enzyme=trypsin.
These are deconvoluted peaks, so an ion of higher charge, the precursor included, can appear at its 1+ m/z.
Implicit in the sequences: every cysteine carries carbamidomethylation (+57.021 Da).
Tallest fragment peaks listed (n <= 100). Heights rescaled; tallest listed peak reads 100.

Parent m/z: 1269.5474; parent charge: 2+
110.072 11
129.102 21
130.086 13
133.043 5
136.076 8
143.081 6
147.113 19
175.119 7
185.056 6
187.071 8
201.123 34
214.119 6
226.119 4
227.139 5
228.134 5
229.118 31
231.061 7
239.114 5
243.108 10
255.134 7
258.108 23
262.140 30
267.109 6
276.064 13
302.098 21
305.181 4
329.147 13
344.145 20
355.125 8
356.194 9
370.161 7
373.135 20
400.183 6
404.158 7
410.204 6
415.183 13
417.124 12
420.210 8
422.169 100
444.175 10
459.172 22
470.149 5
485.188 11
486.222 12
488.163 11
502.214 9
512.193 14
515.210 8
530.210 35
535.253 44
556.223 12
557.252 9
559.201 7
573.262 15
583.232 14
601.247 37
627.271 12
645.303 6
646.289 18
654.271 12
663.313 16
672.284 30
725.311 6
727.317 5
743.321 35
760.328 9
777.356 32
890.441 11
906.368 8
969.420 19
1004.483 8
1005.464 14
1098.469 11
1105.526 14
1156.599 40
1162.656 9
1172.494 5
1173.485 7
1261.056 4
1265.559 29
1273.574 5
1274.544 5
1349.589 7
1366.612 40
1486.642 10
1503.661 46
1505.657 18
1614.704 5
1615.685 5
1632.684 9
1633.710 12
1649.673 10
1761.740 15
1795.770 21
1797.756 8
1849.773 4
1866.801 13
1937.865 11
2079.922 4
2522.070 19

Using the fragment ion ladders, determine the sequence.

The neutral mass of the precursor (m/z 1269.5474, 2+) is 2537.080 Da.

y series, read from the C-terminus, beginning at water plus a proton (19.018):
y1 147.113: +128.095 = K
y2 262.140: +115.027 = D
y3 422.169: +160.029 = C(+57.02)
y4 535.253: +113.084 = L/I
y5 663.313: +128.060 = Q
y6 777.356: +114.043 = N
y7 890.441: +113.085 = L/I
y8 1004.483: +114.042 = N
y9 1105.526: +101.043 = T
y10 1265.559: +160.033 = C(+57.02)
y11 1366.612: +101.053 = T
y12 1503.661: +137.049 = H
y14 1795.770: +292.109 = a gap that may be E + Y (this step gives no order)
y15 1866.801: +71.031 = A
y? 2079.922: +213.121 = a gap that may be G + R, or N + V (this step gives no order)
From the final y ion to the whole peptide (MH+): 458.17 = an unresolved gap

b series read N-terminus first; origin at a proton (1.007):
b2 229.118: +228.111 = a gap that may be D + L/I, or E + V, or M + P (this step gives no order)
b3 344.145: +115.027 = D
b4 459.172: +115.027 = D
b5 530.210: +71.038 = A
b6 601.247: +71.037 = A
b7 672.284: +71.037 = A
b8 743.321: +71.037 = A
b? 1172.494: +429.173 = an unresolved gap
b? 1761.740: +589.246 = an unresolved gap

From these steps alone: [228.111]DDAAAA[292.109]HTCTNLNQLCDK. L stands for leucine or isoleucine, which have the same mass.

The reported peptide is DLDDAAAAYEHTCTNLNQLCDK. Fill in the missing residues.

Gap 228.111 -> DL (228.111)
Gap 292.109 -> YE (292.106)
The peptide's calculated mass is 2537.080 Da.

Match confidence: 0.99
Interpreted peaks: 110.072 = imm H | 129.102 = y1-H2O | 130.086 = y1-NH3 | 133.043 = imm C(cam) | 136.076 = imm Y | 143.081 = internal-AA | 147.113 = y1 | 187.071 = internal-DA | 201.123 = a2 | 214.119 = internal-AAA | 228.134 = internal-NL | 229.118 = b2 | 231.061 = internal-DD | 239.114 = internal-HT | 243.108 = internal-NQ | 258.108 = internal-DAA | 262.140 = y2 | 267.109 = internal-EH | 276.064 = internal-CD | 302.098 = internal-DDA | 329.147 = internal-DAAA | 344.145 = b3 | 356.194 = internal-LNQ | 373.135 = internal-DDAA | 404.158 = y3-H2O | 415.183 = internal-LDDA | 422.169 = y3 | 459.172 = b4 | 502.214 = a5 | 512.193 = b5-H2O | 530.210 = b5 | 535.253 = y4 | 583.232 = b6-H2O | 601.247 = b6 | 645.303 = y5-H2O | 646.289 = y5-NH3 | 654.271 = b7-H2O | 663.313 = y5 | 672.284 = b7 | 725.311 = b8-H2O | 743.321 = b8 | 760.328 = y6-NH3 | 777.356 = y6 | 890.441 = y7 | 969.420 = y16++ | 1004.483 = y8 | 1105.526 = y9 | 1172.494 = b11 | 1265.559 = y10 | 1349.589 = y11-NH3 | 1366.612 = y11 | 1486.642 = y12-NH3 | 1503.661 = y12 | 1614.704 = y13-H2O | 1615.685 = y13-NH3 | 1761.740 = b16 | 1795.770 = y14 | 1849.773 = y15-NH3 | 1866.801 = y15 | 1937.865 = y16 | 2079.922 = y18